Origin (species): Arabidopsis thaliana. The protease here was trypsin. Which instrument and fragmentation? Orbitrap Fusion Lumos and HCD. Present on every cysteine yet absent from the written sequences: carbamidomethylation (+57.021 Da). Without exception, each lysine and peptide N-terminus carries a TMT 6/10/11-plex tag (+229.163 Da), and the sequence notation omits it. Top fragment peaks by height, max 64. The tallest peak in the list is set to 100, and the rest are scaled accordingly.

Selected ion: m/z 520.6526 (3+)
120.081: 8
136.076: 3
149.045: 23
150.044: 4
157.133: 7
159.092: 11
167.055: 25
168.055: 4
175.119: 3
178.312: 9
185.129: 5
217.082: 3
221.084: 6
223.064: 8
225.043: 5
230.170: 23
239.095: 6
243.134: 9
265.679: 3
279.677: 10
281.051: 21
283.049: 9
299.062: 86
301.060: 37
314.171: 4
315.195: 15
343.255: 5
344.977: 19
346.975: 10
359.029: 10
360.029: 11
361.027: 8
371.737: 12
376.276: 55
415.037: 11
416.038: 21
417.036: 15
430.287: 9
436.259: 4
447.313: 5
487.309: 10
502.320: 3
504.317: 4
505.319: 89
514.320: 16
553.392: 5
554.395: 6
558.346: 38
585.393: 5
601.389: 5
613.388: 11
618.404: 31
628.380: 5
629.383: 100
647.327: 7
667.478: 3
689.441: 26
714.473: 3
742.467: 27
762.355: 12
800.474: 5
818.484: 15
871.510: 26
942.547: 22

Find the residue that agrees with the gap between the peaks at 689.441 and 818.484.
With a residue mass of 129.043, glutamate (E) matches the gap of 129.043.

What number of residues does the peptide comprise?
10 residues long.

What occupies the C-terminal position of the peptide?
The residue is lysine (K).

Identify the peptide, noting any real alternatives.
SLQALEAIEK [99%]

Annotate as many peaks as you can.
629.383 b4 | 505.319 y2 | 376.276 y1 | 558.346 b3 | 618.404 y3 | 742.467 b5 | 871.510 b6 | 689.441 y4 | 230.170 whole tag | 942.547 b7 | 818.484 y5 | 487.309 y2-H2O | 430.287 b2 | 243.134 int. LE | 157.133 int. AL-CO | 800.474 y5-H2O | 601.389 a4 | 185.129 int. AL | 314.171 int. ALE | 714.473 a5

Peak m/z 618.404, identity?
m/z 618.404 represents y3, namely the last 3 residues (IEK), charge 1+.